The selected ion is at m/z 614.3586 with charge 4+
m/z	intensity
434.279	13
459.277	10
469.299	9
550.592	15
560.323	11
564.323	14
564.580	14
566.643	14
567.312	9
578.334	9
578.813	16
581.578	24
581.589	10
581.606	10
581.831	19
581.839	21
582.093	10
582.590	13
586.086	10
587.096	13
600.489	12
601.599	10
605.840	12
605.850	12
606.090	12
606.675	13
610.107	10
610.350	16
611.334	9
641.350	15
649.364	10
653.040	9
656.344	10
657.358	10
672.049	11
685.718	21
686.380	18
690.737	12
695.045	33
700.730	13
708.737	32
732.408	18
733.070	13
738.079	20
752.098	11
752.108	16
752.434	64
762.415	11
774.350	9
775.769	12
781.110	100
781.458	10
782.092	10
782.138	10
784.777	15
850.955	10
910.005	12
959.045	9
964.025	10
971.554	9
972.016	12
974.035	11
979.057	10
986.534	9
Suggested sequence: ISGKIQKFKLREQMEQHLKL (fairly confident)
Theoretical neutral mass: 2453.3941 Da
Matched intensity: 20%
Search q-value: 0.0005
Protein: Medium-chain acyl-CoA ligase ACSF2, mitochondrial (Acsf2, Q8VCW8)
Location: 596-615
Protein's organism: Mus musculus
Assigned peaks: 564.323 y18^4, 567.312 y13^3, 586.086 y19^4, 610.350 b6-17, 656.344 y10^2, 732.408 b18^3, 752.098 y18^3, 781.110 y19^3, 964.025 b16-18^2

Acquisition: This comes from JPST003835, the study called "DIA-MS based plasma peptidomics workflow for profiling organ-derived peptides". The biological material was derived from Mus musculus. Measurement was carried out with no protease digestion. What were the spectra measured on? timsTOF HT.